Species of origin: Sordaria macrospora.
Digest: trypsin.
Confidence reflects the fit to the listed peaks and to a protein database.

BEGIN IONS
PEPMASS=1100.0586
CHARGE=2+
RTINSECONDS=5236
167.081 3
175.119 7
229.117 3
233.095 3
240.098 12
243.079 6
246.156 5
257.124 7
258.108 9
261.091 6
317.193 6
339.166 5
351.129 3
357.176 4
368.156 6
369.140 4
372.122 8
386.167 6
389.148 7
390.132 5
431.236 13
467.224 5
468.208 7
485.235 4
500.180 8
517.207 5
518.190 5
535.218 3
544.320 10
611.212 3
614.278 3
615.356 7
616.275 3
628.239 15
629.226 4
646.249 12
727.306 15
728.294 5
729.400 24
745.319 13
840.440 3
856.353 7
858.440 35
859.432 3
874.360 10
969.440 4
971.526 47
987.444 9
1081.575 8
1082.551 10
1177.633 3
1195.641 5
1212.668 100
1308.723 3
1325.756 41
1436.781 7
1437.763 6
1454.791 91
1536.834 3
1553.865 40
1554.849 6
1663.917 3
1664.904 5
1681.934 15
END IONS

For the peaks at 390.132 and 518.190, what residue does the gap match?
Observed difference: 128.058. Matching residue: glutamine (Q). Residue mass: 128.059.

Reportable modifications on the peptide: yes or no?
None.

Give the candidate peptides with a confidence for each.
EMEQQVEILQLENALNAAR
Match probability: 99%

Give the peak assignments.
y1 = 175.119, int(VE) = 229.117, a2 = 233.095, int(EQ-18) = 240.098, b2-18 = 243.079, y2 = 246.156, int(QQ) = 257.124, int(EQ) = 258.108, b2 = 261.091, y3 = 317.193, int(QVE-18) = 339.166, int(QVE) = 357.176, int(EQQ-18) = 368.156, b3-18 = 372.122, int(EQQ) = 386.167, int(MEQ) = 389.148, b3 = 390.132, y4 = 431.236, int(EQQV) = 485.235, b4-18 = 500.180, int(MEQQ) = 517.207, b4 = 518.190, y5 = 544.320, y6 = 615.356, b5-18 = 628.239, b5-17 = 629.226, b5 = 646.249, b6-18 = 727.306, b6-17 = 728.294, y7 = 729.400, b6 = 745.319, y8-18 = 840.440, b7-18 = 856.353, y8 = 858.440, b7 = 874.360, b8-18 = 969.440, y9 = 971.526, b8 = 987.444, y10-18 = 1081.575, y10-17 = 1082.551, y11-17 = 1195.641, y11 = 1212.668, y12-17 = 1308.723, y12 = 1325.756, y13-18 = 1436.781, y13-17 = 1437.763, y13 = 1454.791, y14-17 = 1536.834, y14 = 1553.865, y15-18 = 1663.917, y15-17 = 1664.904, y15 = 1681.934